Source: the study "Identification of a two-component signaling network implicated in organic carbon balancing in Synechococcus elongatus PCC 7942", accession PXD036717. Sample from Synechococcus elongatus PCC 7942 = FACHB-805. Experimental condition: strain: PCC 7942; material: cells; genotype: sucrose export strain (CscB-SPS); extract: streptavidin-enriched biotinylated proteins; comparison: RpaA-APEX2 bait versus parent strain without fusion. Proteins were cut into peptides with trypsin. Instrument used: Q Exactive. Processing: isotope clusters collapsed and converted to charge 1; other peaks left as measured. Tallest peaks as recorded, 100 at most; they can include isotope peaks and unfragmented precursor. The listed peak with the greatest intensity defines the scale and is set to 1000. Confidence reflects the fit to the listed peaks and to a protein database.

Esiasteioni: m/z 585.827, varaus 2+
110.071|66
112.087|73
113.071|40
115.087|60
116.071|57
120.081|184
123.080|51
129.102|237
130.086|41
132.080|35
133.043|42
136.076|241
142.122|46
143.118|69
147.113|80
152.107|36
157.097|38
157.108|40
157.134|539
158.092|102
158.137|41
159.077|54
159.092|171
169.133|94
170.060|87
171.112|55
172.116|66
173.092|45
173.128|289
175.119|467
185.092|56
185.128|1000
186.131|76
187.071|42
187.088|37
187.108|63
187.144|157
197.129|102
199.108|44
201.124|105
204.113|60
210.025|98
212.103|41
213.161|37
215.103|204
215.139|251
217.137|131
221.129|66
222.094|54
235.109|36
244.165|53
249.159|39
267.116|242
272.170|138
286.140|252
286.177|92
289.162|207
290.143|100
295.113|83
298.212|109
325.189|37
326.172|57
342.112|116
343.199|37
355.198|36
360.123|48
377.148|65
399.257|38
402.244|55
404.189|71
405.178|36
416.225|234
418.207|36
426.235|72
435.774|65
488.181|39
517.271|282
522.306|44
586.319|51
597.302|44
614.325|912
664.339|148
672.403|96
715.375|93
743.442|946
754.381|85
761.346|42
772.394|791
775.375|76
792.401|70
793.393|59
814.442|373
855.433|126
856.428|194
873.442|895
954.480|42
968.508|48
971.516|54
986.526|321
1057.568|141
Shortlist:
  IALTGTPVENR - 99%
Calculated monoisotopic mass: 1169.6404 Da
Bond coverage: 10 of 10
Precursor neutral mass: 1169.639 Da
Residues whose order the peaks leave open: none
Peak annotations: b_2 185.128; y_5 614.325; y_8 873.442; y_7 772.394; a_2 157.134; y_1 175.119; y_9 986.526; y_4 517.271; internal LT 215.139; y_2 289.162; internal LT-CO 187.144; y_10 1057.568; y_8-H2O 855.433; b_3 298.212; internal PV 197.129; y_1-NH3 158.092; internal PV-CO 169.133; y_6 715.375; internal ALT 286.177; y_7-H2O 754.381; b_2 13C 186.131; immonium R-NH3 112.087; internal PVE 326.172; internal TP-CO 171.112; internal TG 159.077; y_9-H2O 968.508; y_5-NH3 597.302; internal TP 199.108; a_2 13C 158.137; y_1-H2O 157.108; b_4 399.257; internal ALTG 343.199; y_3 418.207; internal GTPV 355.198